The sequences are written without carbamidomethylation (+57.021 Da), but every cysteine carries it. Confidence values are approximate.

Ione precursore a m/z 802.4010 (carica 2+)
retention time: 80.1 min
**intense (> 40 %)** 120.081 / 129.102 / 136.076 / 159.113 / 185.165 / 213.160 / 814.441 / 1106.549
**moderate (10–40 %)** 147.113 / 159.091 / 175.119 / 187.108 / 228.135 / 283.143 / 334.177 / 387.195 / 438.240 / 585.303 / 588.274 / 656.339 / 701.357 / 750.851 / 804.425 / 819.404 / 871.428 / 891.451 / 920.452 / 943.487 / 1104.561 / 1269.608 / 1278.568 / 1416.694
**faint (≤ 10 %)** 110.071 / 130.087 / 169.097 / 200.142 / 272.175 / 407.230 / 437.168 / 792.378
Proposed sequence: LVLNDETYAFGFSK (secure, 99%)
Modifications: none
Chemical formula: C75H110N16O23
Theoretical neutral mass: 1602.7930 Da
Intensity explained: 44%
Protein match: Uncharacterized protein (LOC101244265, A0A3Q7FP19)
Residues: 204-217
Order taken from the database: L1-V2, N4-E6, G11-S13
Interpreted peaks:
- 120.081: imm. F
- 129.102: y1-H2O
- 130.087: y1-NH3
- 136.076: imm. Y
- 147.113: y1
- 185.165: a2
- 213.160: b2
- 438.240: y4
- 585.303: y5
- 656.339: y6
- 819.404: y7
- 920.452: y8
- 1278.568: y11

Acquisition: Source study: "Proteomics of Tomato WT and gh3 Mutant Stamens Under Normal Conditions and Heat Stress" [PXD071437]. The origin of the sample is Solanum lycopersicum. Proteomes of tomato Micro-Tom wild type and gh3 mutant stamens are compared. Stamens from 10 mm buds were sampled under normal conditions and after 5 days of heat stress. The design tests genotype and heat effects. Proteolysis: trypsin. Instrument: Q Exactive.